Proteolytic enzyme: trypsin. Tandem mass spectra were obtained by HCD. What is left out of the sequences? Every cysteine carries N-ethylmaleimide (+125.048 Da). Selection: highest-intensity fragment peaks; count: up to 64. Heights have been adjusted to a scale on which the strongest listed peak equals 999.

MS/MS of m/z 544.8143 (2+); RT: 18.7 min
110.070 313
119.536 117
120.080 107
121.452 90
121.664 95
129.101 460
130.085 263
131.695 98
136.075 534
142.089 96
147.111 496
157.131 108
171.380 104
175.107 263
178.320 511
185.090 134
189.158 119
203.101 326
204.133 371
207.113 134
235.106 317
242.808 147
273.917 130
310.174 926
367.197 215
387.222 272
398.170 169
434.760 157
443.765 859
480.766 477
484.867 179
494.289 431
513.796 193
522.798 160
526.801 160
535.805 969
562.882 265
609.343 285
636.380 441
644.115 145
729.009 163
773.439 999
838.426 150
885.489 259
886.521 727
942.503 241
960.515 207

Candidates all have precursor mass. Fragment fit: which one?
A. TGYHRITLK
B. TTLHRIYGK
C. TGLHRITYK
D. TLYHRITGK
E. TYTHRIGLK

Answer: B (TTLHRIYGK). Count the b and y ions that match: 3 for A, 13 for B, 4 for C, 5 for D and 3 for E.

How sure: almost certain, 99%
Explained peaks: 773.439 y6, 535.805 parent-H2O++, 443.765 y7++, 886.521 y7, 136.075 immonium Y, 147.111 y1, 129.101 y1-H2O, 636.380 y5, 494.289 y8++, 204.133 y2, 203.101 b2, 110.070 immonium H, 609.343 b5, 387.222 y6++, 175.107 a2, 130.085 y1-NH3, 885.489 b7, 942.503 b8, 367.197 y3, 185.090 b2-H2O